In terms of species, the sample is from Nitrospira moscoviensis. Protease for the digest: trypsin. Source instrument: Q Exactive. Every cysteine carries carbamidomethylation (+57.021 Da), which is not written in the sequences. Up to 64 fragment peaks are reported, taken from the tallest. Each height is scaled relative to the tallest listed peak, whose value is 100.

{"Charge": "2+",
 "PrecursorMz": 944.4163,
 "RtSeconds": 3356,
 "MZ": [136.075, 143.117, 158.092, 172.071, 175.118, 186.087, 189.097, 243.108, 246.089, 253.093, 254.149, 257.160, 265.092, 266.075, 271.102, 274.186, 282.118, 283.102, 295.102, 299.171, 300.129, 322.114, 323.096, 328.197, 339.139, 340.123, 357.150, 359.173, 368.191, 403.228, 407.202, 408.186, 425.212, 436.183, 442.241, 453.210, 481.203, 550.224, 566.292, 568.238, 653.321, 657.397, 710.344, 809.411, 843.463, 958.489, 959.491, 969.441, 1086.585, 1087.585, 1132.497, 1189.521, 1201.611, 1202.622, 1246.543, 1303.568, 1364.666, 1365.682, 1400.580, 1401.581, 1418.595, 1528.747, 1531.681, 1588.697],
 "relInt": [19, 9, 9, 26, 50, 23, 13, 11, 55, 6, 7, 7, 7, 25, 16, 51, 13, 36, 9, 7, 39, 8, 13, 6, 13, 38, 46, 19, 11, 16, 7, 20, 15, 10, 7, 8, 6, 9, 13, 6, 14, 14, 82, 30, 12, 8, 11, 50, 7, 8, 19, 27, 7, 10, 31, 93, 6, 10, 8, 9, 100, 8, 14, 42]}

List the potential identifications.
1. NGQGIDGGGYCVGSYEVR, high

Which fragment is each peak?
y1 +R (175.118) | y2 +V (274.186) | y3 +E (403.228) | y4 +Y (566.292) | y5 +S (653.321) | y6 +G (710.344) | y7 +V (809.411) | y8 +C (969.441) | y9 +Y (1132.497) | y10 +G (1189.521) | y11 +G (1246.543) | y12 +G (1303.568) | y13 +D (1418.595) | y14 +I (1531.681) | y15 +G (1588.697) | b2 +NG (172.071) | b3 +Q (300.129) | b4 +G (357.150) | y1-NH3 (158.092) | y2-NH3 (257.160) | y13-H2O (1400.580) | b3-H2O (282.118) | b3-NH3 (283.102) | b4-H2O (339.139) | b4-NH3 (340.123) | b5-NH3 (453.210) | b6-NH3 (568.238) | int(GQ) (186.087) | int(GQG) (243.108) | int(QGI) (299.171) | Y immonium (136.075) | y13-H2O+i (1401.581)